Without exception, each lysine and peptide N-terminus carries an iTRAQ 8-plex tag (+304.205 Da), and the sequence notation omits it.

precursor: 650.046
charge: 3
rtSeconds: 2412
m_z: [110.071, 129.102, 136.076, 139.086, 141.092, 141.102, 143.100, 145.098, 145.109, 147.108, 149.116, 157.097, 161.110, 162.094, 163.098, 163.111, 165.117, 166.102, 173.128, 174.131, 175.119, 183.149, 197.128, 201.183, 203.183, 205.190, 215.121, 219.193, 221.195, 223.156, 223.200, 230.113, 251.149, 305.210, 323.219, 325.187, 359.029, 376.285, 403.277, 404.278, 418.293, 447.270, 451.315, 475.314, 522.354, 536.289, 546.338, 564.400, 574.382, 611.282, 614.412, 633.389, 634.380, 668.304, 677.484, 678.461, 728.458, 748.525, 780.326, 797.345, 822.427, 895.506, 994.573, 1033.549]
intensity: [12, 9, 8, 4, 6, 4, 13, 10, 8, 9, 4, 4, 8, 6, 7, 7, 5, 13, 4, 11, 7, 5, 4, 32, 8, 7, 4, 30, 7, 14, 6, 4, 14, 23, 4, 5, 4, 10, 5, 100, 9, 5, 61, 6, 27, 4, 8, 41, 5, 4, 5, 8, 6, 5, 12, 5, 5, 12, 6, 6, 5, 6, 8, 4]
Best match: VPINDGNGEAILK
Est. probability: 0.99
Chemical formula: C72[13C]14H146N22[15N]2O26 | Calculated mass: 1947.1250 Da | Bond coverage: 7 of 12 | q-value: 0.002 | Taxon: Bos taurus | Measured neutral mass: 1947.116 Da
Fragment assignments: 305.210 [intact tag]; 325.187 [PIN internal]; 376.285 [a1]; 404.278 [b1]; 451.315 [y1]; 564.400 [y2]; 614.412 [b3]; 677.484 [y3]; 728.458 [b4]; 748.525 [y4]

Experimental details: The sample comes from Bos taurus. Digestion enzyme: trypsin. Precursors were fragmented using HCD; instrument: LTQ Orbitrap.